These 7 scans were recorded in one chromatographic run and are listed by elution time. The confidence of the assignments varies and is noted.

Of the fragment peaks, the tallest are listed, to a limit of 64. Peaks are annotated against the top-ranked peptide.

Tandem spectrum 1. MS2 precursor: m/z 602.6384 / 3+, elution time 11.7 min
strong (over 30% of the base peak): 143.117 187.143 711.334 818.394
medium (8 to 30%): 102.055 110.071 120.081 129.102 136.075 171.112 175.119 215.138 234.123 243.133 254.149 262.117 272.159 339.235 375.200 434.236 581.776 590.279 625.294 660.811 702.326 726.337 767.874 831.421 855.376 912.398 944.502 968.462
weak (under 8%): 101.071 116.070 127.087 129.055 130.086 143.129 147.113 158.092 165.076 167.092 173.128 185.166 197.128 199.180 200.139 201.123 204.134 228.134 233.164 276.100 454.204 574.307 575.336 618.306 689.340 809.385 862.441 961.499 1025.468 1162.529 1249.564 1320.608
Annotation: 175.119 is y1, 434.236 is y4, 726.337 is y6, 855.376 is y7, 968.462 is y8, 1162.529 is y9, 581.776 is y9++, 1249.564 is y10, 625.294 is y10++, 1320.608 is y11, 660.811 is y11++, 711.334 is y12++, 767.874 is y13++, 818.394 is y14++, 171.112 is b2, 272.159 is b3, 158.092 is y1-NH3, 702.326 is y12-H2O++, 809.385 is y14-H2O++, 254.149 is b3-H2O, 143.117 is a2, 187.143 is int IT-CO, 197.128 is int IT-H2O, 215.138 is int IT, 243.133 is int IE, 454.204 is int TASH(+57.02), 102.055 is imm. E, 110.071 is imm. H, 136.075 is imm. Y
Proposed peptide: GITITASH(+57.02)IEYESATR
Confidence: leaning
Runners-up: GITITASHIE(+57.02)YESATR (doubtful)
The site of the modification is ambiguous.

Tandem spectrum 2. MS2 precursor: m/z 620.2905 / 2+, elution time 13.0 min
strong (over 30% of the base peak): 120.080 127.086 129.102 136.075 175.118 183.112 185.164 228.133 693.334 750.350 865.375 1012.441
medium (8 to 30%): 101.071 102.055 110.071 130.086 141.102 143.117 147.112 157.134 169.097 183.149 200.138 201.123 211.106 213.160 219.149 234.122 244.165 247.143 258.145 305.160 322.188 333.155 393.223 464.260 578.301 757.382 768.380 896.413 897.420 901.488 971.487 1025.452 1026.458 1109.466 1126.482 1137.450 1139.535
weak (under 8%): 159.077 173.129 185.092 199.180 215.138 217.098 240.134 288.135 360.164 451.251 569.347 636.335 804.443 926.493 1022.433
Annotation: 175.118 is y1, 322.188 is y2, 393.223 is y3, 464.260 is y4, 578.301 is y5, 750.350 is y6, 865.375 is y7, 1012.441 is y8, 1126.482 is y9, 228.133 is b2, 305.160 is y2-NH3, 1109.466 is y9-NH3, 211.106 is b2-NH3, 200.138 is a2, 120.080 is imm. F
Proposed peptide: LNFDD(+57.02)NAAFR
Confidence: tentative
Runners-up: LNFD(+57.02)DNAAFR (doubtful)
The site of the modification is ambiguous.

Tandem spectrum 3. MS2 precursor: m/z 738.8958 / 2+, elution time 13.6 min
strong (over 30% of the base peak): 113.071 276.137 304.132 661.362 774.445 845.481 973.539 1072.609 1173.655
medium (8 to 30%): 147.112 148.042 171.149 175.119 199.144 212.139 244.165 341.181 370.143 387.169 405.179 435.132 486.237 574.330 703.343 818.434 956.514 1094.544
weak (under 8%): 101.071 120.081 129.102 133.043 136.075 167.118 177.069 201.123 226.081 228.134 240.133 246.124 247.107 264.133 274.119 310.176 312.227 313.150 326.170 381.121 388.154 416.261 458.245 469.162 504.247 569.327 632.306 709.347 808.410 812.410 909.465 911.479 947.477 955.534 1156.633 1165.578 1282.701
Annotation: 175.119 is y1, 416.261 is y4, 574.330 is y6, 661.362 is y7, 774.445 is y8, 845.481 is y9, 973.539 is y10, 1072.609 is y11, 1173.655 is y12, 304.132 is b2, 405.179 is b3, 504.247 is b4, 632.306 is b5, 703.343 is b6, 955.534 is y10-H2O, 956.514 is y10-NH3, 1156.633 is y12-NH3, 240.133 is b2-CH4SO, 341.181 is b3-CH4SO, 387.169 is b3-H2O, 486.237 is b4-H2O, 177.069 is a1, 276.137 is a2, 201.123 is int VT, 228.134 is int VQ, 101.071 is imm. Q
Proposed peptide: (+57.02)-M(+15.99)VTVQALSGTGALR
Confidence: tentative

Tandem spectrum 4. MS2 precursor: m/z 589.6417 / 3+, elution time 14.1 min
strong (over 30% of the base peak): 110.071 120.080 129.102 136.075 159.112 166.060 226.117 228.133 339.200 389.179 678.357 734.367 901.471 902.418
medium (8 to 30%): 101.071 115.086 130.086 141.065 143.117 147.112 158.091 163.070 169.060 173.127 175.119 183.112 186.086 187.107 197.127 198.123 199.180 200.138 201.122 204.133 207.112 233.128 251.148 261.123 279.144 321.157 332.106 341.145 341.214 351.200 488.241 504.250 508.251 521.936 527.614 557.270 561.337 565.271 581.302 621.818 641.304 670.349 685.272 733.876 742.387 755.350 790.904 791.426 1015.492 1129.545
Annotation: 175.119 is y1, 504.250 is y4, 641.304 is y5, 321.157 is y5++, 755.350 is y6, 902.418 is y7, 1015.492 is y8, 508.251 is y8++, 1129.545 is y9, 565.271 is y9++, 621.818 is y10++, 678.357 is y11++, 742.387 is y12++, 527.614 is y13+++, 186.086 is b2, 733.876 is y12-NH3++, 169.060 is b2-NH3, 158.091 is a2, 339.200 is int PQL, 341.214 is int LLN, 101.071 is imm. Q, 110.071 is imm. H, 120.080 is imm. F
Proposed peptide: ANPQLLNIFNHSNQR via the M+1 peak
Confidence: confident
Molecular formula: C76H120N26O23
Calculated monoisotopic mass: 1764.9020 Da
Matched intensity: 38%
Organism: Dictyostelium discoideum

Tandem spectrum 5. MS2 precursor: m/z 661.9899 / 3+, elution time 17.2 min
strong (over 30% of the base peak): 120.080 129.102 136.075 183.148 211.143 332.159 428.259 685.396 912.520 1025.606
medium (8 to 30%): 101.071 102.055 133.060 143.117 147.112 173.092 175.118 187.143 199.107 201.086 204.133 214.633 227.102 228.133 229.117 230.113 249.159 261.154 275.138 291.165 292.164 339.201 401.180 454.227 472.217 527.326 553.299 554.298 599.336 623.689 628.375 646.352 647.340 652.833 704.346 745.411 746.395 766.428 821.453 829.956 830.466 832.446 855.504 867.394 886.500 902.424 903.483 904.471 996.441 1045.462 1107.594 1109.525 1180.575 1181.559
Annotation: 175.118 is y1, 704.346 is y5, 867.394 is y6, 996.441 is y7, 1109.525 is y8, 1180.575 is y9, 201.086 is b2, 173.092 is a2, 101.071 is imm. Q, 102.055 is imm. E, 120.080 is imm. F, 136.075 is imm. Y
Proposed peptide: AEQFTQVALEYATH(+57.02)YR
Confidence: doubtful

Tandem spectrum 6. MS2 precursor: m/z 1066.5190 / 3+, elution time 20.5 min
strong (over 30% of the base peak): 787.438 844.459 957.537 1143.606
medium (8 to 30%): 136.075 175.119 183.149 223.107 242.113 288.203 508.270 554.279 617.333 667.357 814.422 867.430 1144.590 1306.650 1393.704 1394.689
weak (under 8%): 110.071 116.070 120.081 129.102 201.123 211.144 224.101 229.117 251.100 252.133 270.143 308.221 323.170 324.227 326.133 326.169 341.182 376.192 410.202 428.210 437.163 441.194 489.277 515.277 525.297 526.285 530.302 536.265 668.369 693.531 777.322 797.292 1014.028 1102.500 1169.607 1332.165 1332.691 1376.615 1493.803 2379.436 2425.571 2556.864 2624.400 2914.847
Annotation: 175.119 is y1, 288.203 is y2, 530.302 is y4, 617.333 is y5, 787.438 is y7, 844.459 is y8, 957.537 is y9, 1143.606 is y11, 1306.650 is y12, 1393.704 is y13, 867.430 is y17++, 229.117 is b2, 441.194 is b4, 554.279 is b5, 667.357 is b6, 814.422 is b7, 1376.615 is b12, 326.133 is b3-H2O, 536.265 is b5-H2O, 201.123 is a2, 526.285 is a5, 183.149 is int PI-CO, 211.144 is int PI, 223.107 is int SY-CO, 224.101 is int SPG-H2O, 242.113 is int SPG, 251.100 is int SY, 324.227 is int PII, 326.169 is int DPI, 341.182 is int PGSV, 428.210 is int PGSVS, 437.163 is int SYGE, 120.081 is imm. F, 136.075 is imm. Y
Proposed peptide: EVDPIIFNM(+15.99)TAESPGSVSYGEIGGLSNQIR via the M+1 peak
Confidence: confident
Molecular formula: C138H218N36O49S
Calculated monoisotopic mass: 3195.5394 Da
Matched intensity: 75%
Organism: Dictyostelium discoideum

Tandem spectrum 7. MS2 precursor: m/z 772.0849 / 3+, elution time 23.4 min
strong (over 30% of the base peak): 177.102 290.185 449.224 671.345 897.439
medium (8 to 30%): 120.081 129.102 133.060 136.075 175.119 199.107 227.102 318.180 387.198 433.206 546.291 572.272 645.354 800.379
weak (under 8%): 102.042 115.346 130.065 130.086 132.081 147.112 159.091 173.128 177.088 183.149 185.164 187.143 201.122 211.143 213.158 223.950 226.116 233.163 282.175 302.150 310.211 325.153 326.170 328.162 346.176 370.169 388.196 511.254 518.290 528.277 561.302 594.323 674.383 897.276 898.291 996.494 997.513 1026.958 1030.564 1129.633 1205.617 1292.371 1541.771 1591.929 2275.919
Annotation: 175.119 is y1, 387.198 is y3, 572.272 is y5, 671.345 is y6, 800.379 is y7, 897.439 is y8, 449.224 is y8++, 996.494 is y9, 1541.771 is y14, 318.180 is b2, 433.206 is b3, 546.291 is b4, 645.354 is b5, 370.169 is y3-NH3, 528.277 is b4-H2O, 594.323 is b10-H2O++, 177.102 is a1, 290.185 is a2, 173.128 is int SL-CO, 185.164 is int IV-CO, 199.107 is int PE-CO, 201.122 is int SL, 213.158 is int IV, 226.116 is int QP, 227.102 is int PE, 310.211 is int LVP, 326.170 is int VPE, 328.162 is int PFT-H2O, 346.176 is int PFT, 120.081 is imm. F
Proposed peptide: (+57.02)-FLDIVKPFTSLVPEVGQPDR
Confidence: leaning

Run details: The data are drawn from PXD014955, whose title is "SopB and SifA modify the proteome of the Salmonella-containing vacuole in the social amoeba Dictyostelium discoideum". Species listed for the study: Dictyostelium discoideum and Salmonella enterica subsp. enterica serovar Typhimurium str. 14028S. The study asks how the Salmonella Typhimurium effectors SopB and SifA remodel the Salmonella-containing vacuole in the amoeba Dictyostelium discoideum. Fractions enriched in the vacuoles were isolated from amoebae infected with wild-type, sopB or sifA bacteria and analysed by gel-fractionated shotgun proteomics. Cleaved with trypsin. Data were collected with HCD fragmentation on Q Exactive.